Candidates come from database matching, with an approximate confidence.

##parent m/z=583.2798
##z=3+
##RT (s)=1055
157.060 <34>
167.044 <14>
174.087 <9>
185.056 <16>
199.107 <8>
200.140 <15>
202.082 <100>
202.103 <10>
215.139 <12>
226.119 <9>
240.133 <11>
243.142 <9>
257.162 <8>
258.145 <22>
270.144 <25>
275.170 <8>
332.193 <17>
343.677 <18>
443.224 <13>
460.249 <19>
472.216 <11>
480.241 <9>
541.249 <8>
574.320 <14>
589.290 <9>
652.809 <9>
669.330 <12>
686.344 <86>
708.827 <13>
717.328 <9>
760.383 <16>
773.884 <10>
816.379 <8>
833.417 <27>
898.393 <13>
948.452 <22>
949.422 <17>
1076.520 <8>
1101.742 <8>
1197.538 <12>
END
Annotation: y2 275.170, y3 332.193, y4 460.249, y5 589.290, y6 686.344, y6++ 343.677, y7 833.417, y8 948.452, y9 1076.520, y11++ 652.809, y12++ 717.328, y13++ 773.884, b2 202.082, b12++ 708.827, y2-H2O 257.162, y2-NH3 258.145, y4-NH3 443.224, y6-NH3 669.330, y7-NH3 816.379, b2-NH3 185.056, b8-NH3 898.393, a2 174.087, int(NK) 243.142, int(NNKD) 472.216
Putative IDs:
  SNIENNKDFPEQGQK [0.99]
Formula: C73H114N22O28 | Theoretical neutral mass: 1746.8173 Da | Mass error: +0.2 ppm | Explained intensity: 68% | Cleavages seen: 11 of 14 | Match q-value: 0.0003 | Measured neutral mass: 1746.818 Da | Order not fixed by the main ion series: S1-N2, Q14-K15

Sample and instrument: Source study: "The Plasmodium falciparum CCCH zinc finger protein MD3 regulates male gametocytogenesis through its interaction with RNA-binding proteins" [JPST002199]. The proteins underwent trypsin digestion. The data were collected using HCD fragmentation.